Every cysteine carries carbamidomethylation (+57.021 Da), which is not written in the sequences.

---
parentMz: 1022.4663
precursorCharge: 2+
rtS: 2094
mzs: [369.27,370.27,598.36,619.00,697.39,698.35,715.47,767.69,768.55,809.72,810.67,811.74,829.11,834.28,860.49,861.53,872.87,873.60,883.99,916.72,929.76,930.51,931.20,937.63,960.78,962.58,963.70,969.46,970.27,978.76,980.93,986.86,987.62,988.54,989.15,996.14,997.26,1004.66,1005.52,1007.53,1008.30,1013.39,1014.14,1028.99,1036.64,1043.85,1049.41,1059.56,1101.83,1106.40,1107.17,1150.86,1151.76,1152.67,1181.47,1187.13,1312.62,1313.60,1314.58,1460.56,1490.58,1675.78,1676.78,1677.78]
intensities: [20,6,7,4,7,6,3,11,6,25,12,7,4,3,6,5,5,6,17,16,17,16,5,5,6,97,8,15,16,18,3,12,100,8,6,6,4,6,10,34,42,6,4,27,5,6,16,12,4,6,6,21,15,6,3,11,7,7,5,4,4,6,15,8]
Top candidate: SVLGNNFCEYYVNDPPR
Conf.: probable
Other candidates: nothing close
Calculated monoisotopic mass: 2042.9156 Da | Mass error: +1.2 ppm | Explained intensity: 15% | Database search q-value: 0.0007 | From protein: GTP cyclohydrolase 1 feedback regulatory protein (GCHFR, A0A9L0R6C2) | Protein positions: 38-54 | Organism: Equus caballus | Residues whose order the peaks leave open: G4-F7, C8-Y10, N13-D14, P15-R17
Matched peaks:
- 369.27: y3
- 370.27: y3 iso1
- 598.36: y5
- 697.39: y6
- 715.47: b7-NH3
- 860.49: y7
- 872.87: y14 2+
- 929.76: y15 2+
- 978.76: y16 2+
- 1005.52: y8-H2O
- 1013.39: parent-H2O 2+
- 1312.62: y10
- 1313.60: y10 iso1
- 1675.78: b14

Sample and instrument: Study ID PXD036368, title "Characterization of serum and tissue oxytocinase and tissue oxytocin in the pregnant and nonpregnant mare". The analysed material came from Equus caballus. Cleavage enzyme: trypsin. Instrument: Orbitrap Fusion. Fragment m/z values are accurate only to about 0.5.